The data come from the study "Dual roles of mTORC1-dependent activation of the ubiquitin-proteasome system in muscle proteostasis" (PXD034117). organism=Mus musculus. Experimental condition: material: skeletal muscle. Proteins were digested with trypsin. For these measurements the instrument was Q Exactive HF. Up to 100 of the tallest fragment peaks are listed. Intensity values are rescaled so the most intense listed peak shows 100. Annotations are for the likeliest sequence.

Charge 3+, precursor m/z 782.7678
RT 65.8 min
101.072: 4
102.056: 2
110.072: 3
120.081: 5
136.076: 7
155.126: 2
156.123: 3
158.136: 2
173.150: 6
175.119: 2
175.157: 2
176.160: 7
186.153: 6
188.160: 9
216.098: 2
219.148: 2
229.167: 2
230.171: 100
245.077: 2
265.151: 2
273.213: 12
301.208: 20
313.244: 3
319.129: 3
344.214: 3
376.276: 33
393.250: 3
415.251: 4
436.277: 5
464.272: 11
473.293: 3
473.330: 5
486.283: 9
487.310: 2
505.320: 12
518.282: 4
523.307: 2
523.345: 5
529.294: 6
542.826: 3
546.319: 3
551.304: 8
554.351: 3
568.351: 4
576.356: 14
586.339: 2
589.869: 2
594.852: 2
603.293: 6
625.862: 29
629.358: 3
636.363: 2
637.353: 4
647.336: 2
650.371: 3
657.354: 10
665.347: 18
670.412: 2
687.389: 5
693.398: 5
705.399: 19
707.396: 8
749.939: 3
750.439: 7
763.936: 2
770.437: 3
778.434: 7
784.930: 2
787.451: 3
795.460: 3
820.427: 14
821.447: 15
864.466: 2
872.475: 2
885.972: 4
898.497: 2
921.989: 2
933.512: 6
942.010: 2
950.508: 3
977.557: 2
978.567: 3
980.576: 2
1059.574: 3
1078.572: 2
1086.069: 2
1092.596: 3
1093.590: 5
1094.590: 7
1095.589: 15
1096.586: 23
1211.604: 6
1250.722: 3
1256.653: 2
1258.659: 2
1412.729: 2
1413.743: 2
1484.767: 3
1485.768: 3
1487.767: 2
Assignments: 230.171 -> whole tag; 376.276 -> y1; 625.862 -> b7 2+; 301.208 -> b1; 705.399 -> y4; 665.347 -> b4; 821.447 -> b10 2+; 820.427 -> y5; 576.356 -> y3; 273.213 -> a1; 505.320 -> y2; 464.272 -> b2; 707.396 -> b8 2+; 551.304 -> b3; 750.439 -> a5; 778.434 -> b5; 136.076 -> imm Y; 933.512 -> y6; 1211.604 -> y8; 687.389 -> y4-H2O; 436.277 -> a2; 885.972 -> b11 2+; 637.353 -> a4; 568.351 -> b6 2+; 473.293 -> int(K[TMT6plex]D); 1250.722 -> b7; 763.936 -> b9 2+; 102.056 -> imm E; 523.307 -> a3; 487.310 -> y2-H2O; 245.077 -> int(DE); 942.010 -> y12 2+; 1078.572 -> y7-H2O; 898.497 -> y11 2+; 647.336 -> b4-H2O; 784.930 -> y9 2+
Peptide matches:
1. [TMT6plex]-AYSNIK[TMT6plex]DYIDEAEK[TMT6plex]	almost certain
PTMs: a TMT 6/10/11-plex tag on the N-terminus, a TMT 6/10/11-plex tag on K6 and a TMT 6/10/11-plex tag on K14
Precursor mass error: +3.9 ppm
Share of listed intensity explained: 61%
Cleavages seen: 13 of 13
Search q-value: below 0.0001
Protein: Laminin subunit alpha-2 (Lama2, Q60675)
Protein positions: 1923-1936
Organism: Mus musculus